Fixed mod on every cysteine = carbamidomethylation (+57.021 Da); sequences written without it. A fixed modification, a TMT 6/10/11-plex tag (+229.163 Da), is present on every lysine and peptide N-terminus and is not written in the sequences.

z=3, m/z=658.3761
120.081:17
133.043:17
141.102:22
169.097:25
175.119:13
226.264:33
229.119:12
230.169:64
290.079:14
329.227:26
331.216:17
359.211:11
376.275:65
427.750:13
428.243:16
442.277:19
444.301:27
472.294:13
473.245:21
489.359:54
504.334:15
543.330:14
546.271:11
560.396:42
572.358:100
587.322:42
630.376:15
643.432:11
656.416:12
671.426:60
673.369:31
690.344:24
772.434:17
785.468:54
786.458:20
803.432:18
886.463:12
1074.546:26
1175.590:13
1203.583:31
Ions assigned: b3+ = 572.358, y1+ = 376.275, tag ion = 230.169, b4+ = 671.426, y2+ = 489.359, b5+ = 785.468, y3+ = 560.396, b8+ = 1203.583, b2+ = 444.301, y4++ = 329.227, b7+ = 1074.546, PA internal = 169.097, PA-CO internal = 141.102, immonium C(cam) = 133.043, b1+ = 331.216, CE internal = 290.079, a8+ = 1175.590, a4+ = 643.432
Possible peptides:
  TLQVNCEEIPALK - 99%
Modified residues: only the fixed ones
Molecular formula: C81[13C]8H151N19[15N]2O26S
Monoisotopic mass: 1972.1069 Da
Matched intensity: 63%
Cleavages seen: 11 of 12
Protein: Lysine-specific demethylase 3A (KDM3A, Q9Y4C1)
Location: 220-232
Protein's organism: Homo sapiens
Residues whose order the peaks leave open: C6-E7

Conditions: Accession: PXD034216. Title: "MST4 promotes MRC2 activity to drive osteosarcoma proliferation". The sample under study is from Homo sapiens. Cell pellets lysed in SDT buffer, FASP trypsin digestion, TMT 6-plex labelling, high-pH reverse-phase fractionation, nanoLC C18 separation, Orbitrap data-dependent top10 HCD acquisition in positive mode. Sample details: strain: SaOS-2; material: osteosarcoma cells; tmt mix: MST4 overexpression and empty vector control, three replicates each. For digestion, trypsin was used. The instrument in this experiment was Orbitrap Fusion; ions were fragmented by HCD.